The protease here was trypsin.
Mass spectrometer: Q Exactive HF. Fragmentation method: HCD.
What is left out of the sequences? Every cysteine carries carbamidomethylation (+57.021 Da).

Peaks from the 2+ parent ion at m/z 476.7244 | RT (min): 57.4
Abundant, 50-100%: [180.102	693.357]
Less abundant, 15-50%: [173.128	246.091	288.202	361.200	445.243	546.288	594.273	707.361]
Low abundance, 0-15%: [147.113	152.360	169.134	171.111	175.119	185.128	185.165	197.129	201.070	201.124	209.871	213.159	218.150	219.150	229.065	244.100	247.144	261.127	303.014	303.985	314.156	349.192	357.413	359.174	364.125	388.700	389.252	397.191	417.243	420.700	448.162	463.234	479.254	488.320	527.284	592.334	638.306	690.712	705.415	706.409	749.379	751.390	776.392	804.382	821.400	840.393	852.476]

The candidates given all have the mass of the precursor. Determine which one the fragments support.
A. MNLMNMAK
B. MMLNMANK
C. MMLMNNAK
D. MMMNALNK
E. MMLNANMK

Which one? A, MNLMNMAK. Compare the matched b and y ions: 9 for A, 3 for B, 3 for C, 2 for D and 3 for E.

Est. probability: 99%
What each peak is: 147.113 y1, 218.150 y2, 349.192 y3, 463.234 y4, 594.273 y5, 707.361 y6, 821.400 y7, 246.091 b2, 359.174 b3, 201.124 y2-17, 804.382 y7-17, 229.065 b2-17
Likely interfering peptide: LM(ox)FEELR [z=2] - 175.119 y1, 261.127 b2, 288.202 y2, 417.243 y3, 546.288 y4, 693.357 y5, 840.393 y6